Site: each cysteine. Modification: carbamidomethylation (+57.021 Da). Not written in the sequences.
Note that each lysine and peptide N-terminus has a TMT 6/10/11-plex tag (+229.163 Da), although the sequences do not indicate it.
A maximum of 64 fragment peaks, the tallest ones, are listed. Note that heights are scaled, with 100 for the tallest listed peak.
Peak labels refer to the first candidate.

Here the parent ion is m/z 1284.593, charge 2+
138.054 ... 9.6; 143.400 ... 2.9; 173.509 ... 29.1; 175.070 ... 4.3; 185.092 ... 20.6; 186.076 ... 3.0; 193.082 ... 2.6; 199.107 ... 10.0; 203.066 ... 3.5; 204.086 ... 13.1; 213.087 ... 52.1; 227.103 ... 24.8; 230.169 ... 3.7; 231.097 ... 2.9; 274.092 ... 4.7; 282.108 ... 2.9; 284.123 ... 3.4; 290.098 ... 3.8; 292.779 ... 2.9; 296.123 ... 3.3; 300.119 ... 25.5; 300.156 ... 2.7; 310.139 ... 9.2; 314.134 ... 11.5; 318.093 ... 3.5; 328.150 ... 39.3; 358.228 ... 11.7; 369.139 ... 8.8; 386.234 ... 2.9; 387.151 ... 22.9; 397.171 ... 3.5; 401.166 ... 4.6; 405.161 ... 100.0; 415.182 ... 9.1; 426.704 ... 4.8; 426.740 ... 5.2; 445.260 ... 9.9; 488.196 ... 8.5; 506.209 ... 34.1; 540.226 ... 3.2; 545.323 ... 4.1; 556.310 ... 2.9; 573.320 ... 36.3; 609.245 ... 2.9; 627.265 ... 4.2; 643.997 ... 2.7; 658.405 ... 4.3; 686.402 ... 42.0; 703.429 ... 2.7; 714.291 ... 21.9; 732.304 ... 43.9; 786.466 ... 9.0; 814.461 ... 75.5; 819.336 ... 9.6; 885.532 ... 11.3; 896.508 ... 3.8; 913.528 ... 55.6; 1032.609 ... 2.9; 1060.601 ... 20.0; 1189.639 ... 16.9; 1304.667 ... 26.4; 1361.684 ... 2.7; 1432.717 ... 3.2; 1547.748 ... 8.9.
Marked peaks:
175.070 → y2-H2O
185.092 → int(SP)
193.082 → y2
199.107 → int(TP)
203.066 → int(DS)
213.087 → int(PD)
227.103 → int(PE)
230.169 → tag ion
231.097 → int(ET)
282.108 → int(PDS-H2O)
290.098 → y3-H2O
296.123 → int(SPE-H2O)
300.119 → int(PDS)
310.139 → int(PET-H2O)
314.134 → int(SPE)
328.150 → int(PET)
358.228 → b1
387.151 → y4-H2O
401.166 → int(TPDS)
405.161 → y4
415.182 → int(TSPE)
445.260 → b2
488.196 → y5-H2O
506.209 → y5
540.226 → int(PETPD)
545.323 → a3
573.320 → b3
627.265 → int(PETPDS)
658.405 → a4
686.402 → b4
714.291 → y7-H2O
732.304 → y7
786.466 → a5
814.461 → b5
819.336 → y8
885.532 → a6
896.508 → b6-NH3
913.528 → b6
1032.609 → a7
1060.601 → b7
1189.639 → b8
1304.667 → b9
1361.684 → b10
1432.717 → b11
1547.748 → b12
Proposed peptides:
  QSQIQVFEDGADTTSPETPDSS: 0.99
Chemical formula: C104[13C]4H167N26[15N]O45 | Theoretical neutral mass: 2567.1714 Da | Intensity explained: 88% | Bonds covered: 17 of 21 | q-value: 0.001 | Protein match: Dynactin subunit 1 (DCTN1, Q14203) | Location: 91-112 | Organism: Homo sapiens | Cleavage: one end was not made by the enzyme

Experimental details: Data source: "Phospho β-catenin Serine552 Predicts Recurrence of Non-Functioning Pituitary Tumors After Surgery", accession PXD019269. Sampled organism(s): Homo sapiens. Conditions of this sample: material: pituitary tumour tissue; clinical group: non-functioning pituitary tumour; extract: TiO2 phosphopeptide enrichment; tmt channels: non-invasive/non-recurrent (126), invasive (127, 129), recurrent (130); fraction: bRPLC fraction 7. Digestion of the proteins employed trypsin. Spectra from LTQ Orbitrap, fragmentation method HCD.